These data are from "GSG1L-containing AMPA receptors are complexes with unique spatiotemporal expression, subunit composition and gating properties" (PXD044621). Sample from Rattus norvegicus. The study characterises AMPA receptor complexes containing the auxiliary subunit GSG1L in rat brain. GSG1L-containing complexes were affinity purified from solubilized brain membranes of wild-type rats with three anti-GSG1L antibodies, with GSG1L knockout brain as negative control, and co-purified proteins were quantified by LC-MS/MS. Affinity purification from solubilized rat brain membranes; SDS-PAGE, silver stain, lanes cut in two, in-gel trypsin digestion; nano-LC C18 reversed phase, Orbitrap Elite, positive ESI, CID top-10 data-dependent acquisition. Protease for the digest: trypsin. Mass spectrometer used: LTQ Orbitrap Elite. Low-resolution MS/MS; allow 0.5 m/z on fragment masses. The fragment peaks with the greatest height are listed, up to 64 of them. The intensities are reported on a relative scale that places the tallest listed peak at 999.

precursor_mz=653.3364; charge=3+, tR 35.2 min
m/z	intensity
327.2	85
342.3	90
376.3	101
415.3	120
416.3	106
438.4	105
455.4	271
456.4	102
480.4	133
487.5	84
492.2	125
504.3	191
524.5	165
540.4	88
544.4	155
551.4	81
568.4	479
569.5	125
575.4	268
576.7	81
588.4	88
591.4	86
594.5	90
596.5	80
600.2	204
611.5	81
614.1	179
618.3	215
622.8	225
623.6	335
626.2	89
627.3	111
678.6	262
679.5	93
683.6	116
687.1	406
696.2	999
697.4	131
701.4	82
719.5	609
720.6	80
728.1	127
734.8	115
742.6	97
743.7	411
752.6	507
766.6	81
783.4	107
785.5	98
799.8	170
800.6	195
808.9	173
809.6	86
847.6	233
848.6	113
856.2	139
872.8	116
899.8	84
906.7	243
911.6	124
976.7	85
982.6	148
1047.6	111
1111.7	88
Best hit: AAAQLLQSQAQ[Deamidated]QSGAQQTK
Estimated confidence: 85%
Runners-up: AAAQLLQSQAQQ[Deamidated]SGAQQTK 15%
The site of the modification is ambiguous.
PTMs: deamidation on Q11
Calculated monoisotopic mass: 1956.9865 Da
Bonds covered: 13 of 18
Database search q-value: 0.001
Source protein: Septin-11 (Septin11, B3GNI6)
Location: 400-418
Species: Rattus norvegicus
Ion assignments, taking the likeliest candidate: 376.3: y(3), 504.3: y(4), 575.4: y(5), 719.5: y(7), 847.6: y(8), 1047.6: y(10), 524.5: y(10)^2, 588.4: y(11)^2, 696.2: y(13)^2, 752.6: y(14)^2, 808.9: y(15)^2, 342.3: b(4), 455.4: b(5), 568.4: b(6), 911.6: b(9), 982.6: b(10), 1111.7: b(11), 728.1: b(15)^2, 856.2: b(17)^2, 906.7: b(18)^2, 687.1: y(13)-H2O^2, 743.7: y(14)-H2O^2, 551.4: b(6)-NH3, 611.5: b(12)-H2O^2, 683.6: b(14)-H2O^2, 540.4: a(6), 569.5: b(6) iso1, 720.6: y(7) iso1, 848.6: y(8) iso1